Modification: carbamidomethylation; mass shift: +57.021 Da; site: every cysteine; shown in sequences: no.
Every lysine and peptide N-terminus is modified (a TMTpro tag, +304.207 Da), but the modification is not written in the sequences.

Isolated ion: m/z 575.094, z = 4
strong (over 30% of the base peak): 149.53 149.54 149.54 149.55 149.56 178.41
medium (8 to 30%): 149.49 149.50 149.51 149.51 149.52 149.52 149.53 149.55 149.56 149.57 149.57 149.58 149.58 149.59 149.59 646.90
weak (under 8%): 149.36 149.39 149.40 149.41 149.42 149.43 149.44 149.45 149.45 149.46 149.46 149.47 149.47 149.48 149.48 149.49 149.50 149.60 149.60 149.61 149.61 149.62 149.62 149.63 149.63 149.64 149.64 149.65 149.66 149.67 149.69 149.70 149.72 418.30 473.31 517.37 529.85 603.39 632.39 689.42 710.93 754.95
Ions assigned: b1+ at 418.30; y5++ at 473.31; b2+ at 517.37; y6++ at 529.85; y7++ at 603.39; b3+ at 632.39; y8++ at 646.90; b4+ at 689.42; y9++ at 710.93
Rank 1: LVN[Deamidated]GTSQSFIIRPQK, 90%
Modifications: deamidation on N3 | Chemical formula: C91[13C]14H175N23[15N]4O29 | Theoretical neutral mass: 2296.3400 Da | Bonds covered: 9 of 14 | Protein: Focal adhesion kinase 1 (PTK2, Q05397) | Neutral mass: 2296.347 Da

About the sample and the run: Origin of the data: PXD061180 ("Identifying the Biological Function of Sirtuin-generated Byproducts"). Biological source: Homo sapiens. The study asks whether O-acetyl-ADP-ribose, a byproduct of sirtuin deacetylation, and related metabolites bind proteins. HCT116 cell lysates were treated with water or each metabolite, heated over a temperature gradient, and the soluble proteome was quantified in one TMTpro multiplex using a proteome integral solubility (PISA) assay. The runs are basic reversed-phase fractions of that single multiplex. Experimental condition: strain: HCT116; material: cell lysate; extract: soluble fraction after 48-58 °C heat gradient; multiplexed treatments: water control, O-acetyl-ADP-ribose, ADP-ribose, nicotinamide, NAD, AMP (1 mM each). The peptides result from digestion with trypsin. The spectra come from Orbitrap Fusion Lumos, and fragmentation was by HCD.